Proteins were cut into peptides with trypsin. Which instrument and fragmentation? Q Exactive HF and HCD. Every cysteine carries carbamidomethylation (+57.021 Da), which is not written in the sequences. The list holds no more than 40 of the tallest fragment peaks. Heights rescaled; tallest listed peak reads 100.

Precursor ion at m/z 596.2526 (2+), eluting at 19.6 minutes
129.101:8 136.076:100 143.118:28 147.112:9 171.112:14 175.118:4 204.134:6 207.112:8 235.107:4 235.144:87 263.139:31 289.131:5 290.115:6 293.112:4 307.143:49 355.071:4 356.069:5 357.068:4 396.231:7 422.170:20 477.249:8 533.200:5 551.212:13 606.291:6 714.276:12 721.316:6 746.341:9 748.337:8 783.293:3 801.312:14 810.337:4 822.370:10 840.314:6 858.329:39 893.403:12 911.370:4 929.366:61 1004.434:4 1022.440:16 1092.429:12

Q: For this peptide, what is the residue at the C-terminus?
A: Lysine (K).

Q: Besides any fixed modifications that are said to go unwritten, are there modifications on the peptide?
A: No.

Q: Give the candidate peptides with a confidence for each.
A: VYAGSYEDCK (firm)

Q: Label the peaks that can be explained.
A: 136.076: Y immonium | 235.144: a2 | 929.366: y8 | 307.143: y2 | 858.329: y7 | 263.139: b2 | 422.170: y3 | 801.312: y6 | 551.212: y4 | 714.276: y5 | 1092.429: y9 | 147.112: y1 | 129.101: y1-H2O | 207.112: internal YA-CO | 290.115: y2-NH3 | 840.314: y7-H2O | 533.200: y4-H2O | 289.131: y2-H2O | 235.107: internal YA | 293.112: internal YE | 783.293: y6-H2O

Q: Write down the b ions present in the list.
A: b2.

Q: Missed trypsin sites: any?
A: Count: 0.

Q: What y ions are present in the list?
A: y1, y2, y3, y4, y5, y6, y7, y8 and y9.

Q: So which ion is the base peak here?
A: Ion: Y immonium. m/z: 136.076. Corresponds to the immonium ion of tyrosine.